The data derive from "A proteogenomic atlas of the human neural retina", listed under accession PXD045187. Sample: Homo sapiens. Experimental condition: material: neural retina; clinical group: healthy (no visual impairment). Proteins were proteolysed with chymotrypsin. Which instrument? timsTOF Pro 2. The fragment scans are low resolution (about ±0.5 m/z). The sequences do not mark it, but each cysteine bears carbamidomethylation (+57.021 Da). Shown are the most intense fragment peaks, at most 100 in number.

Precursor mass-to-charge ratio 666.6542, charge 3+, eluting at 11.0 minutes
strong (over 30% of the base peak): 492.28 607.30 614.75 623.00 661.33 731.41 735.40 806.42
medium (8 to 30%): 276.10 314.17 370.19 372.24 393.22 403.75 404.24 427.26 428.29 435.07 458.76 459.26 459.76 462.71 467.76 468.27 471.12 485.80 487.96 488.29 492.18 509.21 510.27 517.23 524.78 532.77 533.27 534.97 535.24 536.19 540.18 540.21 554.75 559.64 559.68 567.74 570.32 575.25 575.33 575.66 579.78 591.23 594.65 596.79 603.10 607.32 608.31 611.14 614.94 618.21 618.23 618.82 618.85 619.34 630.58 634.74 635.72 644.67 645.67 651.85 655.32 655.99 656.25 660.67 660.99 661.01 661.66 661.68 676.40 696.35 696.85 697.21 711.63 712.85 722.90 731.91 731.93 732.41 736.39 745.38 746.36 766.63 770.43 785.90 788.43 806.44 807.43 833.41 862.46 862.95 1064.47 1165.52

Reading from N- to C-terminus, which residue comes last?
Methionine, i.e. M.

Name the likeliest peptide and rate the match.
{"CDFNPKSSKQAKDVSRM": "secure"}

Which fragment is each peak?
b2 = 276.10, y3 = 393.22, y8++ = 467.76, y4 = 492.28, b9++ = 532.77, y10++ or y15+++ = 575.25, b10++ = 596.79, y5 = 607.30, y11++ = 618.85, b12++ = 696.35, y13++ = 731.41, y6 = 735.40, y6 isotope = 736.39, y14++ or y7-H2O = 788.43, y7 = 806.42, b9 = 1064.47

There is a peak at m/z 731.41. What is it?
For m/z 731.41, the assignment is y13++: the last 13 residues (PKSSKQAKDVSRM), charge 2+.

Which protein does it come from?
Clathrin light chain A (CLTA, P09496), residues 218 to 234.